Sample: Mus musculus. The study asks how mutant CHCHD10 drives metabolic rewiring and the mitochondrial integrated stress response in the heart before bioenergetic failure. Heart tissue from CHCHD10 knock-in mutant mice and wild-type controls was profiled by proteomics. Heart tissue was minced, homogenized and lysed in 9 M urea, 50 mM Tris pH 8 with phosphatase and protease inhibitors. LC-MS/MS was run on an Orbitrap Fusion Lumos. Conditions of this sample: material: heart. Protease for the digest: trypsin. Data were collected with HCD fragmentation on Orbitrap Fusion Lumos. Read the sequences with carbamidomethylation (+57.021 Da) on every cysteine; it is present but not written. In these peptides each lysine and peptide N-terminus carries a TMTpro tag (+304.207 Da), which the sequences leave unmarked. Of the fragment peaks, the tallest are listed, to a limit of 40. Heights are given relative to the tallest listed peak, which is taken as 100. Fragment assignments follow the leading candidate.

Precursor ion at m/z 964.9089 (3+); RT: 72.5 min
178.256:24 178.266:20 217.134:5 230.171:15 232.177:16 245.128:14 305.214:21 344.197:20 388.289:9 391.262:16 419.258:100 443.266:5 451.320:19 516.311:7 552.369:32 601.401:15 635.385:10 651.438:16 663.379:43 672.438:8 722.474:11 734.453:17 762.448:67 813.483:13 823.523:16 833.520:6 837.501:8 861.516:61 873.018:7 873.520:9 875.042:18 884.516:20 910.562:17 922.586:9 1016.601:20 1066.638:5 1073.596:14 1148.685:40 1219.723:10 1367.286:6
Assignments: b(1)+ 419.258; b(4)+ 762.448; b(5)+ 861.516; b(3)+ 663.379; y(8)+ 1148.685; y(2)+ 552.369; cleaved tag 305.214; internal PDAPKA 884.516; y(14)++ 1016.601; internal PFV 344.197; y(1)+ 451.320; y(11)++ 875.042; a(4)+ 734.453; y(12)++ 910.562; y(5)+ 823.523; a(1)+ 391.262; y(3)+ 651.438; internal APK 601.401; b(7)+ 1073.596; internal PF 245.128; internal PDAPK 813.483; y(4)+ 722.474; y(9)+ 1219.723; a(3)+ 635.385; b(11)++ 13C 873.520; y(6)+ 922.586; b(10)++ 837.501; internal APKA 672.438; b(11)++ 873.018; b(2)+ 516.311; a(5)+ 833.520; internal PFVV 443.266; internal PF-CO 217.134
Proposed sequence: NPFVVPDAPKAPEVTAVTK
ID confidence: high, 99%
PTMs: only the fixed ones
Monoisotopic mass: 2891.6942 Da
Bonds covered: 15 of 18
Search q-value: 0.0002
Protein: Titin (Ttn, A2ASS6)
Residues: 24521-24539
Stretches of unproven order: P6-D7, P9-K10, P12-E13